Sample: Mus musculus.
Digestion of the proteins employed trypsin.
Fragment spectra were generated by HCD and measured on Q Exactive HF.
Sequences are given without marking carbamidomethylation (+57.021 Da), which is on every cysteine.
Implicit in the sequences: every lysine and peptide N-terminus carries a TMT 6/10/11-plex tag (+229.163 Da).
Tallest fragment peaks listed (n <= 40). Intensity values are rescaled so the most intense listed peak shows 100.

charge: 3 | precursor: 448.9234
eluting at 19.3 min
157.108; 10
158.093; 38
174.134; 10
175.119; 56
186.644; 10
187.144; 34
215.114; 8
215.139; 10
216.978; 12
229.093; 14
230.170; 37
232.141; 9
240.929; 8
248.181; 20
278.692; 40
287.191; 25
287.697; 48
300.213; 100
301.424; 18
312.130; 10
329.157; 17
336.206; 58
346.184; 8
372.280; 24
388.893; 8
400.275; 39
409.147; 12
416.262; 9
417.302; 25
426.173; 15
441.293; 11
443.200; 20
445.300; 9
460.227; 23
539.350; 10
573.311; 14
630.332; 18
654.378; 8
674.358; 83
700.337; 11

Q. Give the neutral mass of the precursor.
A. Neutral mass = 3 × (m/z − 1.00728) = 1343.748 Da.

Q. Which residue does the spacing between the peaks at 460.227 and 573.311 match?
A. The difference is 113.084, which corresponds to leucine or isoleucine (L/I), residue mass 113.084.

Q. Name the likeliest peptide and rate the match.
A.
1. GIRDTINNGR (firm, 99%)

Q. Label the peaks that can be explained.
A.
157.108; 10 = y1-H2O
158.093; 38 = y1-NH3
174.134; 10 = ?
175.119; 56 = y1
186.644; 10 = ?
187.144; 34 = internal TI-CO
215.114; 8 = y2-NH3
215.139; 10 = internal TI
216.978; 12 = ?
229.093; 14 = internal NN
230.170; 37 = intact tag
232.141; 9 = y2
240.929; 8 = ?
248.181; 20 = ?
278.692; 40 = b3²⁺
287.191; 25 = b1
287.697; 48 = ?
300.213; 100 = ?
301.424; 18 = ?
312.130; 10 = ?
329.157; 17 = y3-NH3
336.206; 58 = b4²⁺
346.184; 8 = y3
372.280; 24 = a2
388.893; 8 = ?
400.275; 39 = b2
409.147; 12 = ?
416.262; 9 = ?
417.302; 25 = ?
426.173; 15 = ?
441.293; 11 = ?
443.200; 20 = y4-NH3
445.300; 9 = ?
460.227; 23 = y4
539.350; 10 = b3-NH3
573.311; 14 = y5
630.332; 18 = ?
654.378; 8 = b4-NH3
674.358; 83 = y6
700.337; 11 = ?

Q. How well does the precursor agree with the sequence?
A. The computed m/z is 448.9230; the error is therefore +0.8 ppm.

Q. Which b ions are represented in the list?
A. b1, b2, b3 and b4.

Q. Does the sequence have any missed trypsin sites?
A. 1 skipped, after R3.